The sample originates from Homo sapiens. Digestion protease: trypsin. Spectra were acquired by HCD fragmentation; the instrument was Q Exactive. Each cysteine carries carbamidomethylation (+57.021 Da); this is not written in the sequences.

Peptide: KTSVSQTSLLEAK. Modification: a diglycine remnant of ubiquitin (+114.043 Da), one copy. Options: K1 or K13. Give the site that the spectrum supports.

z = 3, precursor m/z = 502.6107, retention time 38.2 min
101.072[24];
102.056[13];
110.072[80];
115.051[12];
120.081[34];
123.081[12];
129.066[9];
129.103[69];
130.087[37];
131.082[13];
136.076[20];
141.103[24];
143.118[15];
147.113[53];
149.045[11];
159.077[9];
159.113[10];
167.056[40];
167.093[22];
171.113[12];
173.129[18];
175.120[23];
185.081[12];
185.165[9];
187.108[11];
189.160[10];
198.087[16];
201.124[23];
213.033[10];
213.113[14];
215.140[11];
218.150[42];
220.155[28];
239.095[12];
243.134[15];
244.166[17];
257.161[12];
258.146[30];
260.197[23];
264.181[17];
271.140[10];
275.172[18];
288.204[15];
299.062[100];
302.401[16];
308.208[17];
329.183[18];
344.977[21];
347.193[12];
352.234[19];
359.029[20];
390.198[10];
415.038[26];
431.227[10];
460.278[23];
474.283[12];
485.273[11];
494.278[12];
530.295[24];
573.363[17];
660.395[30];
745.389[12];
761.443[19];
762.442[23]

What is seen for y_1 at 147.113, y_2 at 218.150 and y_6 at 660.395 fits K1 and does not fit K13. Answer: K1 (K[+114.0429]TSVSQTSLLEAK).

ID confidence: confident
Matched peaks:
129.10	y_1-H2O
147.11	y_1
218.15	y_2
130.09	y_1-NH3
660.40	y_6
530.30	b_4
101.07	imm. Q
460.28	y_4
201.12	y_2-NH3
761.44	y_7
329.18	y_3-H2O
573.36	y_5
102.06	imm. E
745.39	b_6
347.19	y_3
431.23	b_3